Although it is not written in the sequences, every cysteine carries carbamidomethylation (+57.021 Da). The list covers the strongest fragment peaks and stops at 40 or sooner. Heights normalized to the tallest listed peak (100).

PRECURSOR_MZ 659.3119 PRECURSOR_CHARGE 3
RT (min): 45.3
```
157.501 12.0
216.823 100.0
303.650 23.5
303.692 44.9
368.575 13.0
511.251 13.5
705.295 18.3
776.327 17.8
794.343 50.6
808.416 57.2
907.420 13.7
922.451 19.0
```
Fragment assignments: y4 = 511.251, y7 +PTV = 808.416, y8 +N = 922.451, b7 = 794.343, b8 +I = 907.420, b6-H2O = 705.295, b7-H2O = 776.327
Best hit: HAYSYTAIM(+15.99)NPTVNSYK (prob. 0.90)
Formula: C88H130N22O28S
Theoretical neutral mass: 1974.9146 Da
Precursor error: -0.4 ppm
Explained intensity: 50%
Bonds covered: 5 of 16
Protein: Glutamine synthetase (glnA, A0AAX1K149)
Organism: Streptococcus mutans

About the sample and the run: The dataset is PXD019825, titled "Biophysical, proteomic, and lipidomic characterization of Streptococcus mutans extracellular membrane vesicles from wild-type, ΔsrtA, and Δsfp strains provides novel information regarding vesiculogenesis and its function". organism=Streptococcus mutans serotype C. Conditions of this sample: material: cytoplasmic membrane; medium: Terleckyj defined medium; genotype: wild type. The sample was digested using trypsin. Note that the instrument was Q Exactive HF.